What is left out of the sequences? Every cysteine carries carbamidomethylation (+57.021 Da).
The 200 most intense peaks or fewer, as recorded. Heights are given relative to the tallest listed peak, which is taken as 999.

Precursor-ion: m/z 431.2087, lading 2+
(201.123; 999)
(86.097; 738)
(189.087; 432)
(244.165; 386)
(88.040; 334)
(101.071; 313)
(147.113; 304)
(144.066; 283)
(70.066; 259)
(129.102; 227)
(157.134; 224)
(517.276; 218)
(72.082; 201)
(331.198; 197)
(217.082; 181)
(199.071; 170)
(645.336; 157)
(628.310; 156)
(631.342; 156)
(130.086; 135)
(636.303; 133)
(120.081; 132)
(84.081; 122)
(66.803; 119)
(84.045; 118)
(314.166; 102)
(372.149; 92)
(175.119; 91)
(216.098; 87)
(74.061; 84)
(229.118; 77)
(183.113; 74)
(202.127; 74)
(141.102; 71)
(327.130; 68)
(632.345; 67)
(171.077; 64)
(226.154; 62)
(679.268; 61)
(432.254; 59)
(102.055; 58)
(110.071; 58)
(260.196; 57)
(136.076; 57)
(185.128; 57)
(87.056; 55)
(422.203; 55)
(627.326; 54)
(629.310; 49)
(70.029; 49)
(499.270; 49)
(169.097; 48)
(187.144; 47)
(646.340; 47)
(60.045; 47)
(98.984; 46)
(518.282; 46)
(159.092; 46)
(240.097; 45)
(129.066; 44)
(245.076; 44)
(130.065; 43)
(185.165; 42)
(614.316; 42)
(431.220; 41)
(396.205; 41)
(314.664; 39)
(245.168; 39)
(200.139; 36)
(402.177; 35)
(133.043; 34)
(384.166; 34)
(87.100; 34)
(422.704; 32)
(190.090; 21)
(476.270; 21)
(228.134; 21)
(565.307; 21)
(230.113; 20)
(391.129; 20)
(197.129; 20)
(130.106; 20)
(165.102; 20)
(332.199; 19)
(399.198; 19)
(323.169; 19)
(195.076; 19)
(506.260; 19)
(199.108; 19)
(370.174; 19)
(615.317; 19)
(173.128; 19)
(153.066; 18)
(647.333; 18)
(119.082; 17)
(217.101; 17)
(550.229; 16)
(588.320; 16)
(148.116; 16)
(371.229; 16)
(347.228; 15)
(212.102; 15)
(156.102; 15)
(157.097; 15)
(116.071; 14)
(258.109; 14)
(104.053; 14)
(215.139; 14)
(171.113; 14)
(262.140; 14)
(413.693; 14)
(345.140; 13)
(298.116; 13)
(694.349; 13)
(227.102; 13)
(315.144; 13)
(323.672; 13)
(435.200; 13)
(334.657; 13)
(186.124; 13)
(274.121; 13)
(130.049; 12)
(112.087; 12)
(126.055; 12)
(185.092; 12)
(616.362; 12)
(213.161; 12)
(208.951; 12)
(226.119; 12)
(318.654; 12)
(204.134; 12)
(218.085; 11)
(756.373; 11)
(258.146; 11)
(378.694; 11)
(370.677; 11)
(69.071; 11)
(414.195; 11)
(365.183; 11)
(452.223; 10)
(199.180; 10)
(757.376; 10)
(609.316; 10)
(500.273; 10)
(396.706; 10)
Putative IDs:
- DTQWSPK	0.99
Modified residues: none
Molecular formula: C38H56N10O13
Calculated mass: 860.4028 Da
Precursor mass error: +0.0 ppm
Share of listed intensity explained: 44%
Cleavages seen: 5 of 6
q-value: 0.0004
Species: Giardia intestinalis
Precursor neutral mass: 860.403 Da
Ion assignments:
60.05 → immonium S
70.07 → immonium P
74.06 → immonium T
84.05 → immonium Q-NH3
84.08 → immonium K-NH3
88.04 → a1
101.07 → immonium Q
129.10 → y1-H2O
130.09 → y1-NH3
147.11 → y1
148.12 → y1 iso1
159.09 → immonium W
189.09 → a2
190.09 → a2 iso1
199.07 → b2-H2O
217.08 → b2
218.09 → b2 iso1
226.15 → y2-H2O
244.17 → y2
245.17 → y2 iso1
323.17 → y5^2
323.67 → y5^2 iso1
327.13 → b3-H2O
331.20 → y3
332.20 → y3 iso1
345.14 → b3
365.18 → y6-NH3^2
384.17 → internal QWS-H2O
402.18 → internal QWS
422.20 → parent-H2O^2
422.70 → parent-H2O^2 iso1
499.27 → y4-H2O
500.27 → y4-H2O iso1
517.28 → y4
518.28 → y4 iso1
627.33 → y5-H2O
628.31 → y5-NH3
629.31 → y5-NH3 iso1
645.34 → y5
646.34 → y5 iso1

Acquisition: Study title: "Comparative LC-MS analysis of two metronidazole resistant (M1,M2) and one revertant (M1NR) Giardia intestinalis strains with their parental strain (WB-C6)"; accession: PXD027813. The sample was obtained from Giardia lamblia ATCC 50803. Conditions of this sample: material: trophozoite cells; medium: TYI-S-33; strain: WB-C6; genotype: parental, metronidazole sensitive. Proteolytic enzyme: trypsin. Instrument: Q Exactive Plus, HCD.